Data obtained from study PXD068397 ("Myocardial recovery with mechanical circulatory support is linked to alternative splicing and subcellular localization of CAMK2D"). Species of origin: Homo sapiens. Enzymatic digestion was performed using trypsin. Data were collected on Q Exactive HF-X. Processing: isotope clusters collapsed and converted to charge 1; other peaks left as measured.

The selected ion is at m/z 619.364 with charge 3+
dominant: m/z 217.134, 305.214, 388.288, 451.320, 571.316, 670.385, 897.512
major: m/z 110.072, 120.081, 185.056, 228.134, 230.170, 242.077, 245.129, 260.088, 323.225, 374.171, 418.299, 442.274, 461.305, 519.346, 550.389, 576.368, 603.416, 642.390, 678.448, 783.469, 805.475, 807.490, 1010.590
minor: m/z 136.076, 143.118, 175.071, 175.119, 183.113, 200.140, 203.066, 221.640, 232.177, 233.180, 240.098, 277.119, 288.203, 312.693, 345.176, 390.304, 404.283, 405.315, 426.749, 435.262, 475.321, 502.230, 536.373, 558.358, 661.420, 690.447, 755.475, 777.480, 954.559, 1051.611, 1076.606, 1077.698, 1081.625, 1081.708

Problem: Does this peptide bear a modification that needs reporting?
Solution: Yes. Modification(s): a TMTpro tag on K5 and a TMTpro tag on K11.

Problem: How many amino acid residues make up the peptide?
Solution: Peptide length = 11 residues.

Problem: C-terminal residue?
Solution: K, lysine.

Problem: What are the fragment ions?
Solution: y1 +K(tmtpro) at 451.320; y2 +V at 550.389; y3 +Q at 678.448; y4 +E at 807.490; y5 +F at 954.559; y6 +P at 1051.611; b2 +DS at 203.066; b3 +G at 260.088; b5 +LK(tmtpro) at 805.475; y3-NH3 at 661.420; b2-H2O at 185.056; b3-H2O at 242.077; a2 at 175.071; a5 at 777.480; internal PFE at 374.171; internal PFEQ at 502.230; internal GLK(tmtpro) at 603.416; internal SGLK(tmtpro) at 690.447; F immonium at 120.081; cleaved tag at 305.214

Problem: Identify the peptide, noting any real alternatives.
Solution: DSGLK(tmtpro)PFEQVK(tmtpro) - 0.99

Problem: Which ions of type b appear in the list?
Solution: b2, b3 and b5.